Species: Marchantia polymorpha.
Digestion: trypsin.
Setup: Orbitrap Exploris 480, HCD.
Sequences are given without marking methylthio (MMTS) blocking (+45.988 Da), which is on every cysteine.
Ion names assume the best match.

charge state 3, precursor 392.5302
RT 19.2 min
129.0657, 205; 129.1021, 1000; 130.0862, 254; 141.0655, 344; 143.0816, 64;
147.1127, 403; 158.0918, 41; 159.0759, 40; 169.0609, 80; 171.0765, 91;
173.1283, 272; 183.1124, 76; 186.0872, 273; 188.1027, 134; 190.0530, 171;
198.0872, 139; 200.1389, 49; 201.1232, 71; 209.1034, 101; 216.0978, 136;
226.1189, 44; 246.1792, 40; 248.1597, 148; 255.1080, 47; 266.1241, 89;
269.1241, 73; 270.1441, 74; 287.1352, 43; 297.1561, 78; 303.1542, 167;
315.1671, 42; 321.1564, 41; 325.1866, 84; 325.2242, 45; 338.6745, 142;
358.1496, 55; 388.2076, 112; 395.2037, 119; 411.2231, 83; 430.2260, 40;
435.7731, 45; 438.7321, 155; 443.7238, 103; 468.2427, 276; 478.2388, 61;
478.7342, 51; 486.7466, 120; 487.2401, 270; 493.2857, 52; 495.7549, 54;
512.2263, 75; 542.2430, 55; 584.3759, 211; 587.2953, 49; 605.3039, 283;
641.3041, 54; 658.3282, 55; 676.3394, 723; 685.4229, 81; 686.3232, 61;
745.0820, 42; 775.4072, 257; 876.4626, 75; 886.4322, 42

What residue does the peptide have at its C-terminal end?
K = lysine.

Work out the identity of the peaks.
147.1127 y1 +K; 248.1597 y2 +T; 411.2231 y3 +Y; 468.2427 y4 +G; 605.3039 y5 +H; 303.1542 y5^2; 676.3394 y6 +A; 338.6745 y6^2; 775.4072 y7 +V; 388.2076 y7^2; 876.4626 y8 +T; 438.7321 y8^2; 495.7549 y9^2 +N; 186.0872 b3 +GGA; 129.1021 y1-H2O; 130.0862 y1-NH3; 587.2953 y5-H2O; 658.3282 y6-H2O; 486.7466 y9-H2O^2; 487.2401 y9-NH3^2; 158.0918 a3; 129.0657 GA internal; 173.1283 TV-CO internal; 183.1124 TV-H2O internal; 188.1027 NT-CO internal; 198.0872 NT-H2O internal; 201.1232 TV internal; 209.1034 AH internal; 216.0978 NT internal; 266.1241 AHG internal; 269.1241 ANT-H2O internal; 287.1352 ANT internal; 297.1561 NTV-H2O internal; 315.1671 NTV internal; 358.1496 HGY internal

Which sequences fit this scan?
GGANTVAHGYTK
Probability: 99%

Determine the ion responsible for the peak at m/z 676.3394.
m/z: 676.3394 | Ion: y6 | Description: the last 6 residues (AHGYTK), charge 1+